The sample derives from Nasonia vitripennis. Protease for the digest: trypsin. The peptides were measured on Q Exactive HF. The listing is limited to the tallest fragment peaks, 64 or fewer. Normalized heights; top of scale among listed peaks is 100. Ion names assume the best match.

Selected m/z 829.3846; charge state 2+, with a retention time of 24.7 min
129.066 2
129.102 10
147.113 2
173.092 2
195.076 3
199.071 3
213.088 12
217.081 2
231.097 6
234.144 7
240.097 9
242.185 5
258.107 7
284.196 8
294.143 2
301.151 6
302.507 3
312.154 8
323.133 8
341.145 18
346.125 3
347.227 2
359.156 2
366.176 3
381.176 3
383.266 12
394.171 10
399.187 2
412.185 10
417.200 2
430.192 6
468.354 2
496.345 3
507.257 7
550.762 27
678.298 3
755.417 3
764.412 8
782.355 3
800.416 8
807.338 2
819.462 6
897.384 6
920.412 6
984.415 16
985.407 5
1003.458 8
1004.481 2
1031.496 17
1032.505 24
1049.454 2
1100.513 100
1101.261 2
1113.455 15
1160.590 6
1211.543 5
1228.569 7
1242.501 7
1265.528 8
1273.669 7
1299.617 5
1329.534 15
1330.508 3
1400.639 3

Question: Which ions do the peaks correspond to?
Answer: {"int TA": 173.092, "b2-H2O": 240.097, "b2": 258.107, "int QTA": 301.151, "b3-H2O": 341.145, "b3": 359.156, "b4-H2O": 412.185, "b4": 430.192, "y10++": 550.762, "y6": 678.298, "y7": 807.338, "y9": 1003.458, "y10": 1100.513, "y11-NH3": 1211.543, "y11": 1228.569, "y12": 1299.617, "y13": 1400.639}

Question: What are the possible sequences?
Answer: EQTAQPPVEASNAC(+57.02)R, probability 99%
Further peaks fit a co-eluting peptide: ETVSEESDQM(+15.99)C(+57.02)LSK [z=2] - y1 147.113, b2 231.097, y2 234.144, y3 347.227, b4 417.200, y4 507.257, y6 782.355, y7 897.384, y8 984.415, y9 1113.455, y10 1242.501, y11 1329.534